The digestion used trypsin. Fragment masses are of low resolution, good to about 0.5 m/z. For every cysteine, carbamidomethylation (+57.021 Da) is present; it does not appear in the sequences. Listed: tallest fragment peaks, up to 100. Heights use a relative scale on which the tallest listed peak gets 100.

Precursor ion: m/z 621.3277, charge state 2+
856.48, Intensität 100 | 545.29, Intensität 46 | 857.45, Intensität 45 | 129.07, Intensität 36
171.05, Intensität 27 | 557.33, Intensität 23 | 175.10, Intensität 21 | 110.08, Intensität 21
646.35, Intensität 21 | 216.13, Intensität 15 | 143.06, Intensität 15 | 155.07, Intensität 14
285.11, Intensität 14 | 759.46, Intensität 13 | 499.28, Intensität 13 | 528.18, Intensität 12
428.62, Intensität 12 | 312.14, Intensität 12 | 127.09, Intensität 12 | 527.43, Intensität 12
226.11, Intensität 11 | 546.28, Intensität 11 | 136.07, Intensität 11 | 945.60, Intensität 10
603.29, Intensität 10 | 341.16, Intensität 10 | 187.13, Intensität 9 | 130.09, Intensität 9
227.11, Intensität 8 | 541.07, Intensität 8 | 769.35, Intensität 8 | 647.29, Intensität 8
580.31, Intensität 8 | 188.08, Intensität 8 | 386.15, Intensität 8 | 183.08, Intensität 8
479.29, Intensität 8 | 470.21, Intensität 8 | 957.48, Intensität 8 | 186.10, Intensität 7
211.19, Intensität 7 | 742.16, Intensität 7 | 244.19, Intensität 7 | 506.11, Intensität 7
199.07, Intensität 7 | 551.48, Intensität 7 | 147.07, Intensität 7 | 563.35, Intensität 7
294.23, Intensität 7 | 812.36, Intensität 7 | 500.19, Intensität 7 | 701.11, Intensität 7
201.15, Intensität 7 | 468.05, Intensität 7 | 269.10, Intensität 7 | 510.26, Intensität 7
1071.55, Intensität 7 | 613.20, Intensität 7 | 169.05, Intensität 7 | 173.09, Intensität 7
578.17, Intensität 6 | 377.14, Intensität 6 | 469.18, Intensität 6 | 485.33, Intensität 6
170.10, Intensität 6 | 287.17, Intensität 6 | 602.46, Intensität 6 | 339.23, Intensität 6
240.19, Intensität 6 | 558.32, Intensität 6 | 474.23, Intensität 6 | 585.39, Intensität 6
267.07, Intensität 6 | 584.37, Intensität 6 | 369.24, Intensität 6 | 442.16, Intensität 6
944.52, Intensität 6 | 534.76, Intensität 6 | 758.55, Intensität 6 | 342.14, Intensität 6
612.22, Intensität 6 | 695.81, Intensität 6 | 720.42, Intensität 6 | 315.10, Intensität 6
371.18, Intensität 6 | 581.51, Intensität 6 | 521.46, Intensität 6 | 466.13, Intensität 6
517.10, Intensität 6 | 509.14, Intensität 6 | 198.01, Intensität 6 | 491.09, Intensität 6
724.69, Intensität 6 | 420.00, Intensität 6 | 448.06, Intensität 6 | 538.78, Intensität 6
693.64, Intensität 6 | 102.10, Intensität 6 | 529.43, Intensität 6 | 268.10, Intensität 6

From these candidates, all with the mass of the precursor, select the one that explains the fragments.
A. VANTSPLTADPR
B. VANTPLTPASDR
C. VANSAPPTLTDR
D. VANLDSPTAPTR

Answer B: VANTPLTPASDR. Series b and y, matched ions: 10 for A, 14 for B, 6 for C and 7 for D.

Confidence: 99%
Fragment matches: {"y(8)": 856.48, "y(5)": 545.29, "y(8) M+1": 857.45, "b(2)": 171.05, "y(1)": 175.10, "y(6)": 646.35, "a(2)": 143.06, "b(3)": 285.11, "y(7)": 759.46, "y(5)-NH3": 528.18, "y(5) M+1": 546.28, "y(6) M+1": 647.29, "b(4)": 386.15, "y(9)": 957.48, "y(10)": 1071.55, "y(3)": 377.14, "b(3)-H2O": 267.07, "b(4)-NH3": 369.24}